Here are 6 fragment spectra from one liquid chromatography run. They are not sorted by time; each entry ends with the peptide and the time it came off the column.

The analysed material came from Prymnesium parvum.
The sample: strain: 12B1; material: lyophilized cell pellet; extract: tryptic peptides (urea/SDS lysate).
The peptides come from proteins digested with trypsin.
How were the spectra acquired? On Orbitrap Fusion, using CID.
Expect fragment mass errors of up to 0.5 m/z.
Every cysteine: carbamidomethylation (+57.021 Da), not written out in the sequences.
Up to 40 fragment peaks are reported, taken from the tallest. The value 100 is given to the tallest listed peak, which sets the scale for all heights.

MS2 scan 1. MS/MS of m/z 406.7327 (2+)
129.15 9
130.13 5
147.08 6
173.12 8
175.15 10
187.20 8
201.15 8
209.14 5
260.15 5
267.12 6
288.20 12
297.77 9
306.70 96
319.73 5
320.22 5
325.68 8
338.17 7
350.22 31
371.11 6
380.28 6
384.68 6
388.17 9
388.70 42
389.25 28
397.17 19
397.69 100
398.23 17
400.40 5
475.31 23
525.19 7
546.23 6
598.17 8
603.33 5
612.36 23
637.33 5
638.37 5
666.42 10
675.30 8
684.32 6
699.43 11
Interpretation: LSHSQLK
P(correct): 99%
Peaks accounted for:
129.15 y1-H2O
147.08 y1
173.12 a2
201.15 b2
260.15 y2
297.77 y5-H2O(2+)
306.70 y5(2+)
320.22 b3-H2O
338.17 b3
350.22 y6(2+)
388.17 y3
397.69 precursor-H2O(2+)
475.31 y4
612.36 y5
638.37 a6
666.42 b6
699.43 y6
Retention time: 2.3 min

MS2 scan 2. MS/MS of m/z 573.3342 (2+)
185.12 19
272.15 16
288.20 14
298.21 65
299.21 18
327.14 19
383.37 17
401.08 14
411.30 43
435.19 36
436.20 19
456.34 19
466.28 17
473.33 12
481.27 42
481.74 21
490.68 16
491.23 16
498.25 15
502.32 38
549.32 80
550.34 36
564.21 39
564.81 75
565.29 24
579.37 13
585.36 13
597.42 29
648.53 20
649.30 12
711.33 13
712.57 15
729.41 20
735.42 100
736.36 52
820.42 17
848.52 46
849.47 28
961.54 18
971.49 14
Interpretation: AILISVNPYR
P(correct): 99%
Peaks accounted for:
185.12 b2
298.21 b3
383.37 a4
411.30 b4
435.19 y3
481.27 y8(2+)
498.25 b5
549.32 y4
550.34 y4+i
564.81 precursor-H2O(2+)
579.37 b6-H2O
597.42 b6
711.33 b7
735.42 y6
736.36 y6+i
848.52 y7
849.47 y7+i
961.54 y8
971.49 b9
Retention time: 80.2 min

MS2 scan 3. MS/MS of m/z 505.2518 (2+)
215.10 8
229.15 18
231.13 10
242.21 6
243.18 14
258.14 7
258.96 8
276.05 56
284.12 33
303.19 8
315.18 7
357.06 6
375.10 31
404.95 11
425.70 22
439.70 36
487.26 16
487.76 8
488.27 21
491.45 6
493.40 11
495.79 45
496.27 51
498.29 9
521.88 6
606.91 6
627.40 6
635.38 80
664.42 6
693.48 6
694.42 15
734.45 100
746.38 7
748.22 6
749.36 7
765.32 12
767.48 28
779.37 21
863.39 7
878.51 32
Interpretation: DCVFLVEK
P(correct): 99%
Peaks accounted for:
276.05 b2 or y2
357.06 b3-H2O
375.10 b3
488.27 y4
496.27 precursor-H2O(2+)
635.38 y5
734.45 y6
863.39 b7
Retention time: 69.1 min

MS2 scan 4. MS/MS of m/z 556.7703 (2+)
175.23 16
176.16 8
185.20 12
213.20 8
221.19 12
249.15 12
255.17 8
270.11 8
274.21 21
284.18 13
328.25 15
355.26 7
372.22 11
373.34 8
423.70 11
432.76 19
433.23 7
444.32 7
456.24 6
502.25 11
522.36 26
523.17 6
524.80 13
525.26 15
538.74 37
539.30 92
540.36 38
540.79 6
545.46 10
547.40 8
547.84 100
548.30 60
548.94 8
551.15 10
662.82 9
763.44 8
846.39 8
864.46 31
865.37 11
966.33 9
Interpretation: FTTNM(+15.99)QNLK
P(correct): 95%
Peaks accounted for:
221.19 a2
249.15 b2
432.76 y7(2+)
502.25 y4
547.84 precursor-H2O(2+)
763.44 y6
846.39 y7-H2O
864.46 y7
865.37 y7+i
966.33 b8
Retention time: 28.3 min

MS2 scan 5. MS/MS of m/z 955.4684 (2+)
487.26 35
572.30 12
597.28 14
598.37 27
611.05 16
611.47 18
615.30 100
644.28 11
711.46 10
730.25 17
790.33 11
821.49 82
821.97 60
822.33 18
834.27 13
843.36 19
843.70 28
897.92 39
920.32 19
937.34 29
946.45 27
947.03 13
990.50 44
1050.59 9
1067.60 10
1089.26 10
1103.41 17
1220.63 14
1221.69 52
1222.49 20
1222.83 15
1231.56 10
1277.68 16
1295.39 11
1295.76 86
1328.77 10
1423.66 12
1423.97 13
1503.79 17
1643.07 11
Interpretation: DKYGTNQLFLDQPSAGR
P(correct): 99%
Peaks accounted for:
487.26 y5
597.28 y6-H2O
598.37 y6-NH3
615.30 y6
730.25 y7
790.33 b7-NH3
834.27 y15(2+)
843.36 y8
897.92 y16(2+)
920.32 b8
946.45 precursor-H2O(2+)
990.50 y9
1050.59 b9-NH3
1067.60 b9
1103.41 y10
1231.56 y11
1277.68 b11-H2O
1295.76 b11
1423.66 b12
1503.79 y14
Retention time: 71.5 min

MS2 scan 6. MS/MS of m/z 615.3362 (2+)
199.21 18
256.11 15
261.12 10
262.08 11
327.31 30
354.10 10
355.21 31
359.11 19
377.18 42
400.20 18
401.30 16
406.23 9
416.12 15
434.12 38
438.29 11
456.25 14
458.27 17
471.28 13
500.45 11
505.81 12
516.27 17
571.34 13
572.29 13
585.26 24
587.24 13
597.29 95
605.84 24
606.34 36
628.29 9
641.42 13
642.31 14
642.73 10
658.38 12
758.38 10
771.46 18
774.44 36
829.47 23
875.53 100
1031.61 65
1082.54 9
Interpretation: VVGVTGDLAAEAK
P(correct): 99%
Peaks accounted for:
199.21 b2
256.11 b3
327.31 a4
355.21 b4
400.20 y4-H2O
438.29 b5-H2O
456.25 b5
471.28 y5-H2O
516.27 y11(2+)
606.34 precursor-H2O(2+)
628.29 b7
774.44 y8
875.53 y9
1031.61 y11
Retention time: 58.5 min